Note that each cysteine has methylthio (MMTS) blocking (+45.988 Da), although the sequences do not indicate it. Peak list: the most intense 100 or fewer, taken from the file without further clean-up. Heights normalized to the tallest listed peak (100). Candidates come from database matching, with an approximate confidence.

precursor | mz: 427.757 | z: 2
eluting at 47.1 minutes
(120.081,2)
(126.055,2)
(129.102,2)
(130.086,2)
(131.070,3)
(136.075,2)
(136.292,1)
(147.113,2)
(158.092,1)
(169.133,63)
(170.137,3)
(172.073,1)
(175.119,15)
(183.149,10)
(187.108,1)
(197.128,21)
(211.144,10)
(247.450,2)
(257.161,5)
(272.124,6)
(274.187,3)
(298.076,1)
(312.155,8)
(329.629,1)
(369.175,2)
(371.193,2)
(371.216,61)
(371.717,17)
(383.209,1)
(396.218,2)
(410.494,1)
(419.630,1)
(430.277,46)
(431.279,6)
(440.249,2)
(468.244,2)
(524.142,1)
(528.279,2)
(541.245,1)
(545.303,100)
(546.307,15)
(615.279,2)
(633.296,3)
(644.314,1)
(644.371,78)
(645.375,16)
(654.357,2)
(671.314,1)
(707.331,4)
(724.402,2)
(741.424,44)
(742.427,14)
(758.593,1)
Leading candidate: IPVDGVVR, 0.99
Modified residues: none; Theoretical neutral mass: 853.5022 Da; Matched intensity: 92%; Cleavages seen: 6 of 7; Source protein: HMA domain-containing protein (AXG93_1217s1280, A0A176VVL3); Protein positions: 472-479; Precursor neutral mass: 853.499 Da
Assigned peaks: 158.09 -> y1-NH3; 169.13 -> internal PV-CO; 170.14 -> internal PV-CO M+1; 175.12 -> y1; 183.15 -> a2; 197.13 -> internal PV; 211.14 -> b2; 257.16 -> y2-NH3; 272.12 -> internal VDG; 274.19 -> y2; 312.16 -> internal PVD; 369.18 -> internal PVDG; 371.19 -> internal VDGV; 371.22 -> y7++; 371.72 -> y7++ M+1; 430.28 -> y4; 431.28 -> y4 M+1; 468.24 -> internal PVDGV; 528.28 -> y5-NH3; 545.30 -> y5; 546.31 -> y5 M+1; 644.37 -> y6; 645.38 -> y6 M+1; 724.40 -> y7-NH3; 741.42 -> y7; 742.43 -> y7 M+1

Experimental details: This sample is of Marchantia polymorpha origin. Protease: trypsin. Setup: Orbitrap Exploris 480, HCD.